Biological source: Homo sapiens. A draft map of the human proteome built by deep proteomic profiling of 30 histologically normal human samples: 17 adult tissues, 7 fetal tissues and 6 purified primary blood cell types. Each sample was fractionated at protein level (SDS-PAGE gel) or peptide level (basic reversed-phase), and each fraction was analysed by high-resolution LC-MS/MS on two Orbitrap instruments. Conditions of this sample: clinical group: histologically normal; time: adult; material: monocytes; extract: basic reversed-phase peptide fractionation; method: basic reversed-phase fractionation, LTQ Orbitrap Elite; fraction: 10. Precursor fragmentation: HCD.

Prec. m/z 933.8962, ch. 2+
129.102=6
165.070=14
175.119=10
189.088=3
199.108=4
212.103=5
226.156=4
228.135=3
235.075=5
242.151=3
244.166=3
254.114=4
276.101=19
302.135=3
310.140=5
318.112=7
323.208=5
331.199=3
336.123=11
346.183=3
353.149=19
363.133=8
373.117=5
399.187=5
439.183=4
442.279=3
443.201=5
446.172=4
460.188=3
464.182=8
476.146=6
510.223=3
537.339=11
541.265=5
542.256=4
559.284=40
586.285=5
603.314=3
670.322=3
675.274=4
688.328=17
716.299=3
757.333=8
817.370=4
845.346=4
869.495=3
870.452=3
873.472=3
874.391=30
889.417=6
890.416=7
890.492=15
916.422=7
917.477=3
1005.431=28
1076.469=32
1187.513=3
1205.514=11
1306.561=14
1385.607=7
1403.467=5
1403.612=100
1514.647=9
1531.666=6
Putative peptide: TSM(ox)QPTEAMGEEPSRAE
ID confidence: near certain, 99%
Modified residues: oxidation on M3
Bonds covered: 11 of 16
Organism: Homo sapiens
Explained peaks:
  189.088 b2
  199.108 PT internal
  235.075 SM(ox) internal
  276.101 M(ox)Q internal
  302.135 TEA internal
  318.112 b3-18
  336.123 b3
  363.133 SM(ox)Q internal
  399.187 PTEA internal
  446.172 b4-18
  460.188 SM(ox)QP internal
  464.182 b4
  542.256 y5-17
  559.284 y5
  670.322 y6-18
  688.328 y6
  757.333 y14-18^2+
  817.370 y7
  874.391 y8
  1005.431 y9
  1076.469 y10
  1205.514 y11
  1306.561 y12
  1385.607 y13-18
  1403.612 y13
  1514.647 y14-17
  1531.666 y14